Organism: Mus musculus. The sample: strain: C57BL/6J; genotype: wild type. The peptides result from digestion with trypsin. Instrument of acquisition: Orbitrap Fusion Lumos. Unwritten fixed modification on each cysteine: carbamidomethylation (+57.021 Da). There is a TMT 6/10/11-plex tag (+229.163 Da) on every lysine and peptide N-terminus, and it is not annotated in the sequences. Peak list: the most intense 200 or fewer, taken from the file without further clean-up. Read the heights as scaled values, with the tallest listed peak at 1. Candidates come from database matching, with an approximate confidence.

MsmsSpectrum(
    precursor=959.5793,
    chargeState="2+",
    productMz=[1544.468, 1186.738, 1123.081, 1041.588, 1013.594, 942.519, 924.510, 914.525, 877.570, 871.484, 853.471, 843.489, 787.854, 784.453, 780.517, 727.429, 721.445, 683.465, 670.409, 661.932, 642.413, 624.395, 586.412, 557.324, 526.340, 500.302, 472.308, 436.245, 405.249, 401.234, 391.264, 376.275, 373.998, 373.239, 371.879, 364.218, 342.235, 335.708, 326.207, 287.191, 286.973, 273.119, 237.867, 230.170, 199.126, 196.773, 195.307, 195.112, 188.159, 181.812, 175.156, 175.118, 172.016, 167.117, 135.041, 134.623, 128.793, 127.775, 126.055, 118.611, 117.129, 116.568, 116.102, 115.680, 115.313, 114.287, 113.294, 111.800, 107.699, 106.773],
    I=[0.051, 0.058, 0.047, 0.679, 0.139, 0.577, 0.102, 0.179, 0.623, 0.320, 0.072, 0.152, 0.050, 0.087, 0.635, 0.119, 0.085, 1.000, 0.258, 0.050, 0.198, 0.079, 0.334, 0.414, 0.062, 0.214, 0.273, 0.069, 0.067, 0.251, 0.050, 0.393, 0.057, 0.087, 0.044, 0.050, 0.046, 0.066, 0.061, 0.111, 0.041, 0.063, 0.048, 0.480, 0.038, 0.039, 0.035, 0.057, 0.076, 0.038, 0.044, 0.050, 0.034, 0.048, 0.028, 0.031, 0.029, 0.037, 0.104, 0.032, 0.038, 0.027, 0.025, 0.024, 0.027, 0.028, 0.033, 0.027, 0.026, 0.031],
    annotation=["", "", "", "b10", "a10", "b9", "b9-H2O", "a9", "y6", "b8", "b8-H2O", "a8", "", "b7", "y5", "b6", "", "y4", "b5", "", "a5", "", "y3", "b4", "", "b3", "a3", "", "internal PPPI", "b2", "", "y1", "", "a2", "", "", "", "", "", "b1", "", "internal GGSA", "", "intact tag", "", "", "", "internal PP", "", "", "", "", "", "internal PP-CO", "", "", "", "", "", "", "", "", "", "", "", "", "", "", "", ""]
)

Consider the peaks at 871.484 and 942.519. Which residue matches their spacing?
A gap of 71.035 fits alanine (A), residue mass 71.037.

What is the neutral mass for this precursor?
By the relation M = (m/z − 1.00728) × 2, M is 1917.144 Da.

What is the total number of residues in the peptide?
16 residues long.

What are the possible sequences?
GNVGIGGSAVPPPPIK (secure)

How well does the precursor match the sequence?
The calculated m/z comes out at 959.5799, for an error of -0.7 ppm.